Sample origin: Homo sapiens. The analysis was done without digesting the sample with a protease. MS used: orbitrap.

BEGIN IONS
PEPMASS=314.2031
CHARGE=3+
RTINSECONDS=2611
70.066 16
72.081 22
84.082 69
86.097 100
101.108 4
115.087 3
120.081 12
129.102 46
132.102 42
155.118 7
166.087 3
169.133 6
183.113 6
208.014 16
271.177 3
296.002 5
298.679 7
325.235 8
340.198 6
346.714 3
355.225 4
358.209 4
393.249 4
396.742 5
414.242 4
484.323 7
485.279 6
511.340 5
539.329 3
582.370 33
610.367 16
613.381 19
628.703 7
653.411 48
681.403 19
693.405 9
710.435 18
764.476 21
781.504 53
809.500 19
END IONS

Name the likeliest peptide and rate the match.
#1 KAASVRPVL	99%

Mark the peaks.
imm P = 70.066, imm V = 72.081, imm K-NH3 = 84.082, imm L/I = 86.097, a1 = 101.108, y1 = 132.102, b2-NH3 = 183.113, b3 = 271.177, b6-NH3 2+ = 298.679, b4-H2O = 340.198, b7-H2O 2+ = 346.714, b4 = 358.209, b8-NH3 2+ = 396.742, y4 = 484.323, b6 = 613.381, b7-NH3 = 693.405, b7 = 710.435, a8 = 781.504, b8 = 809.500

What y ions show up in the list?
y1 and y4.